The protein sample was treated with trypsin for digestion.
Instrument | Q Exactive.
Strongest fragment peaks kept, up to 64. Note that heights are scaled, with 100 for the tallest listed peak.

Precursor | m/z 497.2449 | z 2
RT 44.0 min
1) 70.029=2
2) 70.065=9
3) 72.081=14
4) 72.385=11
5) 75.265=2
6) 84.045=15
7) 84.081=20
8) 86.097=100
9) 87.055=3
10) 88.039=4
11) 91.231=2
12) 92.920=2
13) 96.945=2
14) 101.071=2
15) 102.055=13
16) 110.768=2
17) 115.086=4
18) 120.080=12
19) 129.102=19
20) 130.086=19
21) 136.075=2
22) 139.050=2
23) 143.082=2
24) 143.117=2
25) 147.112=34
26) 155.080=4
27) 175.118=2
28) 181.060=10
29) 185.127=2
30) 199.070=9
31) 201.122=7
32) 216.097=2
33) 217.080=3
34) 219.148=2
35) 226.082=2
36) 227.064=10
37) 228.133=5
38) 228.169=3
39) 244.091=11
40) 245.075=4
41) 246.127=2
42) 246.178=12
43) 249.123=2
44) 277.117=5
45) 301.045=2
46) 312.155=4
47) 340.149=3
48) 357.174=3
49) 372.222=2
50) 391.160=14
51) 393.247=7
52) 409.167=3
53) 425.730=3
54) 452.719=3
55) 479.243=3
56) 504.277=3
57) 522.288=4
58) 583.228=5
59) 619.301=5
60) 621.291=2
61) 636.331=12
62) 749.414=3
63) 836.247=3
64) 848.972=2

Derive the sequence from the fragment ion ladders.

Precursor neutral mass is 992.475 Da (m/z 497.2449, charge state 2+).

y series, C-terminal residue first, counted from water plus a proton (19.018):
y1 147.112: +128.094 = K
y2 246.178: +99.066 = V
y3 393.247: +147.069 = F
y4 522.288: +129.041 = E
y5 636.331: +114.043 = N
y6 749.414: +113.083 = L/I
Last y -> MH+ (whole peptide): 244.07 = perhaps D + E, or M(+15.99) + P (order unknown)

Together the steps give [gap 244.07]LNEFVK, with each open stretch written as its mass. Read L as L or I.

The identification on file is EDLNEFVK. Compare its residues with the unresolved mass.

ED accounts for the 244.07 gap (calc. 244.070).
The peptide's calculated mass is 992.481 Da.

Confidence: 99%
Fragment annotation: imm L/I (86.097); y1 (147.112); imm K-NH3 (84.081); y1-NH3 (130.086); y1-H2O (129.102); imm E-H2O (84.045); imm V (72.081); NEF internal (391.160); a1 (102.055); y5 (636.331); y2 (246.178); imm F (120.080); NE internal (244.091); b2-H2O (227.064); y3 (393.247); y5-NH3 (619.301); b5-H2O (583.228); EF internal (277.117); LN internal (228.133); imm D (88.039); b2 (245.075); y4 (522.288); y6 (749.414); y4-H2O (504.277); LNE internal (357.174); a2 (217.080); y2-H2O (228.169); imm N (87.055); b3-H2O (340.149); EF-CO internal (249.123); NE-CO internal (216.097); NE-H2O internal (226.082)